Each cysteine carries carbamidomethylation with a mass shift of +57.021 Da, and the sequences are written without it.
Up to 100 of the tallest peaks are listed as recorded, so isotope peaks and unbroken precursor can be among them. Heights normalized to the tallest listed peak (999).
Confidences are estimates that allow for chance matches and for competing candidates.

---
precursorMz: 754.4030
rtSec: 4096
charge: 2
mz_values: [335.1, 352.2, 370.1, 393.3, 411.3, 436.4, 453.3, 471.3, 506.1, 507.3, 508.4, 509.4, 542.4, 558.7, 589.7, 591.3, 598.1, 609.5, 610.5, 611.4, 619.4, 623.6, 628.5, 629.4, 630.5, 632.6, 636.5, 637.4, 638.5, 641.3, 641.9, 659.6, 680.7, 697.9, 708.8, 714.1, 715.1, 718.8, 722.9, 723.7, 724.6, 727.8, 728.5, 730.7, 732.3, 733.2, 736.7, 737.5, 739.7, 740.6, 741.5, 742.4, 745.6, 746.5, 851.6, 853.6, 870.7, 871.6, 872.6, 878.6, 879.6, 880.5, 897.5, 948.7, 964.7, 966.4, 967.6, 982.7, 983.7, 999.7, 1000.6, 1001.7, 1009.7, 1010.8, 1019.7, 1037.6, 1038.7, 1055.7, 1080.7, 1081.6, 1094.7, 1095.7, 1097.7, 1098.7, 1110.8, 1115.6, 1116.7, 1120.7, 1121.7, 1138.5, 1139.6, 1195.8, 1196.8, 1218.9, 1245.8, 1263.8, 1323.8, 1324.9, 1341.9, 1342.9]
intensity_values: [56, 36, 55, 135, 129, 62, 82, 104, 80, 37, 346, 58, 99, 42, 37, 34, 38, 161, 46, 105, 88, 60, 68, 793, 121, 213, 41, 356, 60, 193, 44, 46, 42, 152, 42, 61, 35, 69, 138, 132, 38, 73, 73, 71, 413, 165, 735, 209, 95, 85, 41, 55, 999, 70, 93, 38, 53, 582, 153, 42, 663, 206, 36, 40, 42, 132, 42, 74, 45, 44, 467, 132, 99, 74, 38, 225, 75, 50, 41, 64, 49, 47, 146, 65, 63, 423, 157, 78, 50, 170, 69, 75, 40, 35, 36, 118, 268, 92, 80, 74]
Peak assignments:
- 745.6: precursor-H2O²⁺
- 629.4: y6
- 879.6: b7
- 871.6: y8
- 1000.6: y9
- 1115.6: y10
- 637.4: b5
- 508.4: b4
- 1323.8: b12
- 1037.6: b9
- 632.6: y11-H2O²⁺
- 880.5: b7 isotope
- 641.3: y11²⁺
- 1138.5: b10
- 609.5: a5
- 1116.7: y10 isotope
- 872.6: y8 isotope
- 697.9: y12²⁺
- 1097.7: y10-H2O
- 393.3: b3
- 1001.7: y9 isotope
- 630.5: y6 isotope
- 611.4: y6-H2O
- 471.3: y4
- 542.4: y5
- 851.6: a7
- 1324.9: b12 isotope
- 619.4: b5-H2O
- 453.3: y4-H2O
- 1120.7: b10-H2O
- 1195.8: b11
- 1038.7: b9 isotope
- 1139.6: b10 isotope
- 1098.7: y10-H2O isotope
- 638.5: b5 isotope
- 509.4: b4 isotope
- 1196.8: b11 isotope
- 1019.7: b9-H2O
- 853.6: y8-H2O
Possible peptides:
* LLR(+10.01)DELESATGQR(+10.01) | near certain, 99%
Molecular formula: C49[13C]12H106N12[15N]8O23
Backbone bonds with an ion: 11 of 12
Residues whose order the peaks leave open: L6-E7

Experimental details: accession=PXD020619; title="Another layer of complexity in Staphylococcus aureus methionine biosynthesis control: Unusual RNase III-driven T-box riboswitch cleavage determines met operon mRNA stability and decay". The sample was taken from Staphylococcus aureus subsp. aureus str. Newman. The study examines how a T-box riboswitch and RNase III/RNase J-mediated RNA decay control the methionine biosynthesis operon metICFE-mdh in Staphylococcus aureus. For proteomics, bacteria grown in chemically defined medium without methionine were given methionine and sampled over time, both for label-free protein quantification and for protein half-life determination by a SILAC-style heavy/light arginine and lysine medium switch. The proteins had been digested by trypsin. These are CID spectra. Fragment m/z values are accurate only to about 0.5.